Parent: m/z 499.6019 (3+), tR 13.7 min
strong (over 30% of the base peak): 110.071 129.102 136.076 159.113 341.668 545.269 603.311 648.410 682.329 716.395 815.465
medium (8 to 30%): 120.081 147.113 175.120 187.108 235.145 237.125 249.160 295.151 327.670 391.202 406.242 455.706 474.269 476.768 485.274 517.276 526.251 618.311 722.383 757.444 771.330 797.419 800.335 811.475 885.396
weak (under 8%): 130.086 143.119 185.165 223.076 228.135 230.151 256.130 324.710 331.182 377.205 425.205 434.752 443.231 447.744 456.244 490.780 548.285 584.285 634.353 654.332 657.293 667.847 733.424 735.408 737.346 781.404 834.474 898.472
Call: RGTTEHVIEEVAR
Chance of being right: 0.99
Other contenders: n/a
Elemental formula: C62H105N21O22
Precursor mass error: +6.4 ppm
Matched intensity: 44%
Precursor neutral mass: 1495.784 Da
Order not fixed by the main ion series: R1-E5, E10-A12
Fragment annotation: 110.071 is immonium H | 175.120 is y1 | 341.668 is b6^2 | 391.202 is b7^2 | 447.744 is b8^2 | 474.269 is y4 | 476.768 is y8^2 | 517.276 is a5 | 545.269 is b5 | 603.311 is y5 | 654.332 is a6 | 682.329 is b6 | 716.395 is y6 | 781.404 is b7 | 815.465 is y7

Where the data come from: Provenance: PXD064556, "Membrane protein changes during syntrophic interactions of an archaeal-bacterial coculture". Species listed for the study: Nitratidesulfovibrio vulgaris str. Hildenborough and Methanococcus maripaludis S2. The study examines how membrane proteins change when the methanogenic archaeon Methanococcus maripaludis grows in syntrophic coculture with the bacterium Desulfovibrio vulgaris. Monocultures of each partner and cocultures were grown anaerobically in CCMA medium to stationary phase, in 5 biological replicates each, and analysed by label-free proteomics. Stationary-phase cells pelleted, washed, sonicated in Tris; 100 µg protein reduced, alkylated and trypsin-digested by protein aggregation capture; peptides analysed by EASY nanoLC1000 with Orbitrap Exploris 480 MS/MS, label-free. Recorded for this sample: treatment: monoculture; material: whole cells; medium: CCMA medium, anaerobic, 37 °C; time: stationary phase. The peptides result from digestion with trypsin. Fragmentation was carried out by HCD, with Orbitrap Exploris 480 as the instrument.